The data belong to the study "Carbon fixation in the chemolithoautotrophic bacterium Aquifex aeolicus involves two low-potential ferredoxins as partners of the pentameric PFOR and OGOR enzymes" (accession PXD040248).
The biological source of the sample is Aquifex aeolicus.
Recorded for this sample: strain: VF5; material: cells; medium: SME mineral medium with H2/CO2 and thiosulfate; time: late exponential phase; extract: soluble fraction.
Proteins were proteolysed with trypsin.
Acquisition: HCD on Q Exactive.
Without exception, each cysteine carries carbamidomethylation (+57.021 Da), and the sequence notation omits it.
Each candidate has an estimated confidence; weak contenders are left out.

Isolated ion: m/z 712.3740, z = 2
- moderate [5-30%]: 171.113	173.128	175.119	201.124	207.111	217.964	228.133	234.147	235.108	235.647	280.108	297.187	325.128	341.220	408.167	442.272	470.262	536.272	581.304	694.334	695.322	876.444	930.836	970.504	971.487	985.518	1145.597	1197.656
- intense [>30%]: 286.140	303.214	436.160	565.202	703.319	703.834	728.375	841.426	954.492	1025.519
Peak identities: y2 234.15, y6 536.27, y8 694.33, y10 954.49, y11 1025.52, b2 171.11, b3 286.14, b5 470.26
Candidate: GIDIALFSAGGSTSK
Probability correct: 99%
Modifications: none
Share of listed intensity explained: 22%
Source protein: Aspartate-semialdehyde dehydrogenase (asd, O67716)
Protein positions: 65-79
Neutral mass: 1422.733 Da
Order taken from the database: G1-I2, L6-F7, S8-A9, G10-T13, S14-K15